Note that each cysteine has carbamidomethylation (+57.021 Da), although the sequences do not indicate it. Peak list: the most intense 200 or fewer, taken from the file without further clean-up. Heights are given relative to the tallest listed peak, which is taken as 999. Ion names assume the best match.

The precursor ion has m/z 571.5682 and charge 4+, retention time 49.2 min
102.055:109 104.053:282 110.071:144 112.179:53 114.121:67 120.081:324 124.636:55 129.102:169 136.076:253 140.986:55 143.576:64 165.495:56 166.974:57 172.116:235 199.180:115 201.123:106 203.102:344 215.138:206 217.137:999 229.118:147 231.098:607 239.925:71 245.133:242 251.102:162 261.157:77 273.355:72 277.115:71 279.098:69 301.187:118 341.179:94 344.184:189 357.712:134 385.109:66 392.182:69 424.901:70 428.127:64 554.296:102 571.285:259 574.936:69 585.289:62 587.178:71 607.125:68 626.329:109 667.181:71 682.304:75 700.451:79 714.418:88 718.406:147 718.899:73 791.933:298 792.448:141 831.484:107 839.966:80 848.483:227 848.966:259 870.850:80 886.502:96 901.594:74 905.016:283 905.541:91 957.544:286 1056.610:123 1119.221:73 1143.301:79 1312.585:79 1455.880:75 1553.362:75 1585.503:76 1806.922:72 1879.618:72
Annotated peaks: 261.157 = y2 +NK, 714.418 = y6, 357.712 = y6++, 886.502 = y8 +AT, 957.544 = y9 +A, 1056.610 = y10 +V, 718.406 = y13++ +ELH, 791.933 = y14++ +F, 848.483 = y15++ +L, 905.016 = y16++ +L, 245.133 = b2 +ML, 129.102 = y1-H2O, 839.966 = y15-NH3++, 217.137 = a2, 344.184 = internal-LTE, 102.055 = E immonium, 104.053 = M immonium, 110.071 = H immonium, 120.081 = F immonium
Candidate: MLTELLFELHVAATPDKLNK
Estimated probability: 99%
Modified residues: none; Elemental formula: C104H171N25O30S; Precursor mass error: +4.0 ppm; Explained intensity: 43%; Bonds covered: 10 of 19; Protein match: Protein NOXP20 (FAM114A1, Q8IWE2); Residues: 368-387; Taxon: Homo sapiens; Measured neutral mass: 2282.244 Da; Order not fixed by the main ion series: M1-L2, T3-E4, E8-H10, A13-T14, P15-L18, N19-K20

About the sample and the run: Organism of origin: Homo sapiens. Protease used: trypsin. The technique used to fragment the peptides was HCD.